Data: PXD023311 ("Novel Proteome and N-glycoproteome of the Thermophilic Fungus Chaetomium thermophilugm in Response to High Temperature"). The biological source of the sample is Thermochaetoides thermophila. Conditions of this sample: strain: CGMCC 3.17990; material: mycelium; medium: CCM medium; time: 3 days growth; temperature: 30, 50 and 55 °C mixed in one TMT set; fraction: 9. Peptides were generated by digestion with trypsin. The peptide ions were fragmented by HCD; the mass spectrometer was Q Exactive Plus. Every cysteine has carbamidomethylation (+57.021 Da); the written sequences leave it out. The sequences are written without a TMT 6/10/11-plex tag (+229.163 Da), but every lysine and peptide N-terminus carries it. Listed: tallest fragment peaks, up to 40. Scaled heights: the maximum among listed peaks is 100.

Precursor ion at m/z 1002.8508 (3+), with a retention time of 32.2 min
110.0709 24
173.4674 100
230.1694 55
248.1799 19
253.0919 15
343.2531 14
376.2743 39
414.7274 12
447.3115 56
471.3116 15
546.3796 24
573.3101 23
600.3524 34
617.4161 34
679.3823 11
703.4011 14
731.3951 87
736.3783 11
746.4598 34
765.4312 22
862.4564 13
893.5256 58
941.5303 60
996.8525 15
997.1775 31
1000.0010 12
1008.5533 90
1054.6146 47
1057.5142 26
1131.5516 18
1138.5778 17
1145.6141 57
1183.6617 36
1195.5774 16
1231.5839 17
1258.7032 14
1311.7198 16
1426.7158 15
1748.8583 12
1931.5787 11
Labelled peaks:
y1	376.2743
y2	447.3115
y3	546.3796
y4	617.4161
y5	746.4598
y6	893.5256
y7	1008.5533
y8	1145.6141
y8²⁺	573.3101
y9	1258.7032
y17²⁺	1138.5778
b1	343.2531
b2	471.3116
b3	600.3524
b4	731.3951
b6	941.5303
b7	1054.6146
b8	1183.6617
b9	1311.7198
b12	1748.8583
b14²⁺	1000.0010
b15²⁺	1057.5142
b17²⁺	1195.5774
a4	703.4011
precursor-H2O³⁺	996.8525
precursor-NH3³⁺	997.1775
int HD	253.0919
imm(H)	110.0709
intact tag	230.1694
Proposed peptide: IQEMPLLEQCYNLHDFEAVAK (high)
Mods: only the fixed ones
Precursor error: -3.0 ppm
Share of listed intensity explained: 80%
Bond coverage: 17 of 20
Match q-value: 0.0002
Taxon: Chaetomium thermophilum
Measured neutral mass: 3005.531 Da